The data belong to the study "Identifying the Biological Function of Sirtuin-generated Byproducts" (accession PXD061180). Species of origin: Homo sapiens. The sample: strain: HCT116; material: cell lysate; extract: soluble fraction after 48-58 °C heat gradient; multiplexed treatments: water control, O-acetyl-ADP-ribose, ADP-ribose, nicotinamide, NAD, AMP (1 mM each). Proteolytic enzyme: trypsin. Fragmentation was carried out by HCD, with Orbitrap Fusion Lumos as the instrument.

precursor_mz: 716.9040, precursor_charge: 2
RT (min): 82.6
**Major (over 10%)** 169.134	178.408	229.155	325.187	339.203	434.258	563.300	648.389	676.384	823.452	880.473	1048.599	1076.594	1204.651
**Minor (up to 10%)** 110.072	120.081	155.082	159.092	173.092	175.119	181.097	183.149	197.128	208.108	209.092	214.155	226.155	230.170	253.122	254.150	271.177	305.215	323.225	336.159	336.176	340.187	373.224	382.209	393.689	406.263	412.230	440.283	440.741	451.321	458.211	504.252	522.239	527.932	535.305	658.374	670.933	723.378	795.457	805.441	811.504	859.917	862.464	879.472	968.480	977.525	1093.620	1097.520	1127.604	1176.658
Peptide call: [TMTpro]-EEIFGPVQPI
Estimated confidence: 85%
Competing matches: [TMTpro]-EEIFGPVQPL 10%
These differ only by I and L, which have the same mass.
PTMs: a TMTpro tag on the N-terminus
Calculated mass: 1431.7934 Da
Backbone bonds with an ion: 8 of 9
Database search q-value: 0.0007
Peak labels under the best match: {"imm. F": 120.081, "internal-GP": 155.082, "internal-PV-CO": 169.134, "internal-PV": 197.128, "y2+": 229.155, "internal-GPV": 254.150, "tag ion": 305.215, "internal-PVQ": 325.187, "y3-H2O+": 339.203, "y3-NH3+": 340.187, "internal-GPVQ": 382.209, "a1+": 406.263, "b1+": 434.258, "a2+": 535.305, "b2+": 563.300, "a3+": 648.389, "b3-H2O+": 658.374, "b3+": 676.384, "a4+": 795.457, "b4-H2O+": 805.441, "b4+": 823.452, "b5-H2O+": 862.464, "b5+": 880.473, "b6+": 977.525, "a7+": 1048.599, "b7+": 1076.594, "a8+": 1176.658, "b8+": 1204.651}